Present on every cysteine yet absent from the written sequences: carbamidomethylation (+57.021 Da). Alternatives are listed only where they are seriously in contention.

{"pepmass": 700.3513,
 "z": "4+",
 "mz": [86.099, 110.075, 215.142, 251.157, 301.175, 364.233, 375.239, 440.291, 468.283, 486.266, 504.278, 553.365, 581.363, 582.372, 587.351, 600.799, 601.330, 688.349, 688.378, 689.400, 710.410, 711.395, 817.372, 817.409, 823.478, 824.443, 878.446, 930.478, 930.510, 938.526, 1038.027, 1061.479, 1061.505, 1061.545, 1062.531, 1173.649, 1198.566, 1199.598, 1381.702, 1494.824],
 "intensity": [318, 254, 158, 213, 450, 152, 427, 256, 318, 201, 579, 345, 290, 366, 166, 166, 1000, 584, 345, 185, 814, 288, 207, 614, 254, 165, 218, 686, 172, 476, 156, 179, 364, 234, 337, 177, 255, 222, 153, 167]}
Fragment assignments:
L/I immonium	86.10
b2	215.14
y5++	301.18
y3	375.24
b5-CH4SO	468.28
y4-H2O	486.27
y4	504.28
b6-CH4SO	581.36
y5	601.33
y6	688.35
b7-CH4SO	710.41
y7	817.41
y8	930.48
b9-CH4SO	938.53
Proposed peptides: {"ITGM[+15.9949]LLEIDNSELLYM[+15.9949]LESPESLR": "90%"}
Chemical formula: C121H200N28O43S2
Bond coverage: 7 of 23
Species: Homo sapiens

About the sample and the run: The sample was sourced from Homo sapiens. The proteins were cleaved with trypsin. Acquisition instrument: TripleTOF 5600.